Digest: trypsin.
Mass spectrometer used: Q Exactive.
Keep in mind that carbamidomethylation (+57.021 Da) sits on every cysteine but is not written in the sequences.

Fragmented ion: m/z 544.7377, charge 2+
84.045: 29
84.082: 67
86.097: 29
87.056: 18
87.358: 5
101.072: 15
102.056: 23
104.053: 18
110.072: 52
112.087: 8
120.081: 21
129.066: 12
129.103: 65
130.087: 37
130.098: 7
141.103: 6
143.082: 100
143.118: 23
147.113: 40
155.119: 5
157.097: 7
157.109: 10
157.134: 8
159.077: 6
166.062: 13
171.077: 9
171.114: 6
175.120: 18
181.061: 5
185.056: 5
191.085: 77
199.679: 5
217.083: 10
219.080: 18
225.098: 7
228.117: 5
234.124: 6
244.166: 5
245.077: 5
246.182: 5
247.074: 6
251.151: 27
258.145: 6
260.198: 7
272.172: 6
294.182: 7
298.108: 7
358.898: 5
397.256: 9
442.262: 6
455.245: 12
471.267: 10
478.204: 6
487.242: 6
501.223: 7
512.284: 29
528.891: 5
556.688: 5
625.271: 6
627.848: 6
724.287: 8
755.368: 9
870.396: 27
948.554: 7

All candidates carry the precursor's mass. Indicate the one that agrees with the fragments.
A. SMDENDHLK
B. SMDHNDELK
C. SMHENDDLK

Answer: A
For the b and y ions, the match counts are 8 for A, 6 for B and 5 for C.

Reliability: 99%
Peak labels: 84.045 -> immonium E-18, 84.082 -> immonium K-17, 86.097 -> immonium L/I, 87.056 -> immonium N, 102.056 -> immonium E, 104.053 -> immonium M, 110.072 -> immonium H, 129.103 -> y1-18, 130.087 -> y1-17, 147.113 -> y1, 191.085 -> a2, 219.080 -> b2, 260.198 -> y2, 397.256 -> y3, 501.223 -> y8^2, 512.284 -> y4, 755.368 -> y6, 870.396 -> y7